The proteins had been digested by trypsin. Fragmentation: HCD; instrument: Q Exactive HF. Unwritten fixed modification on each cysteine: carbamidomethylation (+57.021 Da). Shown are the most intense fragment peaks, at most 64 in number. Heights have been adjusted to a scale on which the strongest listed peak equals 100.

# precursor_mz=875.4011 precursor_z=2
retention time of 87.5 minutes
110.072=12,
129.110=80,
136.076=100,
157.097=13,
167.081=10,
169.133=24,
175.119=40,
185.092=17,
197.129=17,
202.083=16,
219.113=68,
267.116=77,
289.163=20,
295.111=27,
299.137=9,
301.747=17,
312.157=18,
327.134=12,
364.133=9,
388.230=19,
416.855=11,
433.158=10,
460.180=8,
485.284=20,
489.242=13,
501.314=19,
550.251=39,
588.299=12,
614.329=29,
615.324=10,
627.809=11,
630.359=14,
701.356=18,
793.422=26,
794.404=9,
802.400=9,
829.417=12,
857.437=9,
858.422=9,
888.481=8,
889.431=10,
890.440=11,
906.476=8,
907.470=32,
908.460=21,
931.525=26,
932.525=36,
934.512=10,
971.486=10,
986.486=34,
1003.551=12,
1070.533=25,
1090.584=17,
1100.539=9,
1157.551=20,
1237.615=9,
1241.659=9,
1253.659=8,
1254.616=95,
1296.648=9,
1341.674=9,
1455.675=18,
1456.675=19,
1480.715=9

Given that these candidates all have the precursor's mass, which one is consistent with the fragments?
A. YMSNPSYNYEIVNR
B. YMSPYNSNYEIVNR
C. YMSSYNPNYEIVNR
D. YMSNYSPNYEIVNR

YMSNPSYNYEIVNR, choice A. Totals of matched b and y ions: 13 for A, 9 for B, 9 for C and 11 for D.

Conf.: 0.99
Fragment assignments: 175.119 is y1 | 289.163 is y2 | 388.230 is y3 | 501.314 is y4 | 630.359 is y5 | 793.422 is y6 | 907.470 is y7 | 1070.533 is y8 | 1157.551 is y9 | 1254.616 is y10 | 627.809 is y10++ | 1455.675 is y12 | 295.111 is b2 | 890.440 is y7-NH3 | 364.133 is b3-H2O | 267.116 is a2 | 157.097 is internal PS-CO | 167.081 is internal PS-H2O | 185.092 is internal PS | 202.083 is internal SN | 299.137 is internal SNP | 136.076 is imm. Y | 1456.675 is y12 M+1